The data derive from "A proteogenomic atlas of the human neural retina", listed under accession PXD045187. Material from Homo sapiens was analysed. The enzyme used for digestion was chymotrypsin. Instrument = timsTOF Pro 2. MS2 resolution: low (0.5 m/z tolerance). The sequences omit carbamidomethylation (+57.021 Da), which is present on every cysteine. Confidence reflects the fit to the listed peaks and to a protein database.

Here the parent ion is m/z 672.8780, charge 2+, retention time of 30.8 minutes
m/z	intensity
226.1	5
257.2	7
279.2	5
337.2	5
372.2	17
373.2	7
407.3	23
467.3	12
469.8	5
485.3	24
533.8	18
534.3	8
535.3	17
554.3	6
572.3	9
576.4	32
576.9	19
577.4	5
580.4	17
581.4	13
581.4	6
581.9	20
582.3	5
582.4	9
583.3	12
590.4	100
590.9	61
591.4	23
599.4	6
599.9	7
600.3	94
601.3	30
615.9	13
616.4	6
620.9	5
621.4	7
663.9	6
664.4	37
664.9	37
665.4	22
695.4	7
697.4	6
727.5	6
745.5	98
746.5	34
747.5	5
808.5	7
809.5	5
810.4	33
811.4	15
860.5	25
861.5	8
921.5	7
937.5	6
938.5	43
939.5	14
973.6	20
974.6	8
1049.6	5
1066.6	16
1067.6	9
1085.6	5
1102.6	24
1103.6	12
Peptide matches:
1) NKELDPIQKLF, probability 0.99
Modified residues: none | Formula: C62H101N15O18 | Calculated monoisotopic mass: 1343.7449 Da | Intensity explained: 66% | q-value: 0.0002 | Source protein: ATP synthase peripheral stalk subunit F6, mitochondrial (ATP5PF, P18859) | Residues: 33-43 | Stretches of unproven order: none
Peak labels: 226.1 is b2-NH3 | 279.2 is y2 | 372.2 is b3 | 407.3 is y3 | 467.3 is b4-H2O | 469.8 is b8++ | 485.3 is b4 | 533.8 is b9++ | 535.3 is y4 | 572.3 is a5 | 583.3 is b5-NH3 | 590.4 is b10++ | 600.3 is b5 | 601.3 is b5 13C | 615.9 is y10++ | 663.9 is precursor-H2O++ | 697.4 is b6 | 727.5 is y6-H2O | 745.5 is y6 | 746.5 is y6 13C | 810.4 is b7 | 811.4 is b7 13C | 860.5 is y7 | 861.5 is y7 13C | 921.5 is b8-NH3 | 938.5 is b8 | 939.5 is b8 13C | 973.6 is y8 | 974.6 is y8 13C | 1049.6 is b9-NH3 | 1066.6 is b9 | 1067.6 is b9 13C | 1085.6 is y9-NH3 | 1102.6 is y9 | 1103.6 is y9 13C